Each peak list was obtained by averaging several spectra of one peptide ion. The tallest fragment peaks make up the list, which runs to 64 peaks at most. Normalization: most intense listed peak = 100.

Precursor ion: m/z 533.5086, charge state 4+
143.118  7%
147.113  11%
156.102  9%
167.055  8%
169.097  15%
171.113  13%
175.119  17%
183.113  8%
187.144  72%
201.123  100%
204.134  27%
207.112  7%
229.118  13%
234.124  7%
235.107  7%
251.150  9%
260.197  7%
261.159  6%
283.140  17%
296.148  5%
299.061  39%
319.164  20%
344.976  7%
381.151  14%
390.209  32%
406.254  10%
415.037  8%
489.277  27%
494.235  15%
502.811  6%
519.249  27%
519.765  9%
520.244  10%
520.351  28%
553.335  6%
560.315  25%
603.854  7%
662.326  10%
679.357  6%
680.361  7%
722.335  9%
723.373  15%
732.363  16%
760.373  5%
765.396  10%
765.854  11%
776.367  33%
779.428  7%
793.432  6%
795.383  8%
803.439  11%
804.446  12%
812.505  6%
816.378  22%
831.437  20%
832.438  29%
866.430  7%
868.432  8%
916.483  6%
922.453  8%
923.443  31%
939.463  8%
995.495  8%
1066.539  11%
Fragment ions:
- y1 +K, 147.11
- y2 +G, 204.13
- y3 +D, 319.16
- y7, 779.43
- y8 +H, 916.48
- y12^2+, 722.34
- y13^2+ +S, 765.85
- y14^2+ +T, 816.38
- y16^2+ +TL, 923.44
Best match: (+57.02)-DITLTSTCEH(+57.02)HFVTIDGK (0.60); (+57.02)-DITLTSTCEHH(+57.02)FVTIDGK (0.10); D(+57.02)ITLTSTCEH(+57.02)HFVTIDGK (0.10); (+57.02)-DITLTSTCE(+57.02)HHFVTIDGK (0.10)

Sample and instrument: The sample comes from Escherichia coli. Fragment ions were generated by HCD.